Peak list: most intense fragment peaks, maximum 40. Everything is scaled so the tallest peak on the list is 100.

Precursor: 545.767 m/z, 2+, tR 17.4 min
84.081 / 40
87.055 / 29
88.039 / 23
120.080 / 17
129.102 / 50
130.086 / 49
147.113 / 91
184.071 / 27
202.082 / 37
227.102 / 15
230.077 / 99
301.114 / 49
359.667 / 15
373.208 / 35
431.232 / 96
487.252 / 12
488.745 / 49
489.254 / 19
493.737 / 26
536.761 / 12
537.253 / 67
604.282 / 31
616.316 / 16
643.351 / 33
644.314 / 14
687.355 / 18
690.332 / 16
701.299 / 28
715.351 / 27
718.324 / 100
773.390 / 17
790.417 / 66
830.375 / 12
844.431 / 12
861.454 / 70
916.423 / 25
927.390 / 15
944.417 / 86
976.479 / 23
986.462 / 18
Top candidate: NDAFRNPEK, 99%
Formula: C46H71N15O16
Ions assigned:
147.113,y1
373.208,y3
487.252,y4
643.351,y5
790.417,y6
861.454,y7
431.232,y7++
976.479,y8
488.745,y8++
230.077,b2
301.114,b3
604.282,b5
718.324,b6
359.667,b6++
944.417,b8
129.102,y1-H2O
130.086,y1-NH3
773.390,y6-NH3
844.431,y7-NH3
701.299,b6-NH3
927.390,b8-NH3
87.055,a1
202.082,a2
690.332,a6
916.423,a8
536.761,precursor-H2O++
537.253,precursor-NH3++
227.102,internal-PE
489.254,internal-AFRN
84.081,immonium K-NH3
88.039,immonium D
120.080,immonium F

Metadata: In terms of species, the sample is from Arabidopsis thaliana. Recorded for this sample: genotype: DCS3 overexpression (HA tag); treatment: immunoprecipitation bait DCS3 (HA tag). Proteins were subjected to digestion with trypsin. Instrument and fragmentation method: Orbitrap Fusion, HCD.